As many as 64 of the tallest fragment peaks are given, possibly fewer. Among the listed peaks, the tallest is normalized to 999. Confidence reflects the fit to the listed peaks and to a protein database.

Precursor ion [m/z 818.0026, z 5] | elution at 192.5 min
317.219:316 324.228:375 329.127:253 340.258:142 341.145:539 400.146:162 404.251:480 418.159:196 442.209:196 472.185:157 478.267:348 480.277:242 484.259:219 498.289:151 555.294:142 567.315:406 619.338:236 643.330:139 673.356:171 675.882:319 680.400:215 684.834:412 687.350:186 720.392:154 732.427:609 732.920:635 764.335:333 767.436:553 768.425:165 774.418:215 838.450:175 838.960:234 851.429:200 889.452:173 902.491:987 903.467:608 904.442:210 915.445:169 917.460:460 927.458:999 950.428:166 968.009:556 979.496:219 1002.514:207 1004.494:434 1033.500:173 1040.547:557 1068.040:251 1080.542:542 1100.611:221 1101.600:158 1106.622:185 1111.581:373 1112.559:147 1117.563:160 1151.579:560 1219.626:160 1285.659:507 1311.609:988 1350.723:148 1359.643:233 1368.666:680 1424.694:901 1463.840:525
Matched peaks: y3 +IGK (317.219), y4 +S (404.251), y5 +Y (567.315), y6 +L (680.400), y7 +S (767.436), y8 +C(cam) (927.458), y9 +L (1040.547), y10 +A (1111.581), y12 +PC(cam) (1368.666), y12²⁺ (684.834), b11 (1100.611), b12²⁺ +H (619.338), b13²⁺ +I (675.882), b14 +I (1463.840), b14²⁺ (732.427), b17²⁺ +PDQ (902.491), b18²⁺ +M (968.009), b20-H2O²⁺ (1068.040), int(IIP) (324.228), int(PC(cam)A) (329.127), int(PDQ) (341.145), int(PC(cam)AL) (442.209), int(PDQM) (472.185)
Suggested sequence: ATGKPAQYIAVHIIPDQMMSFGGSTDPC(cam)ALC(cam)SLYSIGK via the M+1 peak
Certainty: 0.90
Alternatives: nothing close
Modified residues: carbamidomethylation on C28 and carbamidomethylation on C31 | Formula: C179H282N46O55S4 | Calculated mass: 4083.9567 Da | Backbone bonds with an ion: 15 of 37 | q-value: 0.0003 | Precursor neutral mass: 4084.977 Da (M+1 peak) | Order taken from the database: A1-V11, P15-Q17, M19-D26, P27-C28, I36-K38

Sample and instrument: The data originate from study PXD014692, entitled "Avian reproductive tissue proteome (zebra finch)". organism=Taeniopygia guttata. The digesting enzyme was trypsin. Tandem mass spectra were obtained on Q Exactive by means of HCD fragmentation.